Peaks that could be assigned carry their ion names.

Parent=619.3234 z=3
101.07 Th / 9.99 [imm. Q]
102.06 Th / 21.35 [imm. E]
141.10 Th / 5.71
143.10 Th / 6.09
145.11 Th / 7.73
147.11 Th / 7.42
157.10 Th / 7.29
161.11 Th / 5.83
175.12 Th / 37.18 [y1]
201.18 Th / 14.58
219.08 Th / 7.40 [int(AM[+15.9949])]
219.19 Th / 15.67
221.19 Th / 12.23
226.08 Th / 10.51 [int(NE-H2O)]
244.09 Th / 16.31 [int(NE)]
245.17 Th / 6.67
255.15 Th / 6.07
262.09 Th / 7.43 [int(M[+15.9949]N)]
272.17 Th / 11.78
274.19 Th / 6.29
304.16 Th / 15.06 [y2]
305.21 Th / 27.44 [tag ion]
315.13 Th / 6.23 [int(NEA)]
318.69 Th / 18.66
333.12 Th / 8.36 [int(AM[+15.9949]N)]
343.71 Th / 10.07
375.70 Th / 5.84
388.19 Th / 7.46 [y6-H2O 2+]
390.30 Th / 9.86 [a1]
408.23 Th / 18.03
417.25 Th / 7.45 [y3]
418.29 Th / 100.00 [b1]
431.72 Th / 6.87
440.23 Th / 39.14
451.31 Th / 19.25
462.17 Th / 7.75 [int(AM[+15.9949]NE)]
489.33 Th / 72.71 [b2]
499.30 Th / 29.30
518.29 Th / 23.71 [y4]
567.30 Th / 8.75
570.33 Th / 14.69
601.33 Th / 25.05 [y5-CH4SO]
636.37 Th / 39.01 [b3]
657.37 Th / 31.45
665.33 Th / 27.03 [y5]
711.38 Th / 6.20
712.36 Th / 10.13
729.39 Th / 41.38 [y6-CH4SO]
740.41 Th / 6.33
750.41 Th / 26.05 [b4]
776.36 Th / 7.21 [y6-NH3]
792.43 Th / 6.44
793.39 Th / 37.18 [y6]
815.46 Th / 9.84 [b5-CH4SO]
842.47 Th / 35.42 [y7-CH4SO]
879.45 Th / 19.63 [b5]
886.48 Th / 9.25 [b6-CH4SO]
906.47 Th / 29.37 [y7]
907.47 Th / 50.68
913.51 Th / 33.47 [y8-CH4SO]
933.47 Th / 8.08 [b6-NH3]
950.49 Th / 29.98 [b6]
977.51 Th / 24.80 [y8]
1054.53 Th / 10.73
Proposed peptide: [+304.2054]-IAM[+15.9949]NEALQM[+15.9949]TIER
Estimated confidence: near certain
Close rivals: none
Formula: C70[13C]7H134N21[15N]O26S2
Explained intensity: 66%
Cleavages seen: 12 of 12
From protein: Uncharacterized protein (PHATRDRAFT_46257, B7G0L8)
Position in protein: 121-133
Species: Phaeodactylum tricornutum
Stretches of unproven order: none

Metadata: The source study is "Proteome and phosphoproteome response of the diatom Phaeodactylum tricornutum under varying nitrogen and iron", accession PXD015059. The material is from Phaeodactylum tricornutum. The sample: material: cells. The sample was digested using trypsin. Acquisition was done on LTQ Orbitrap Velos.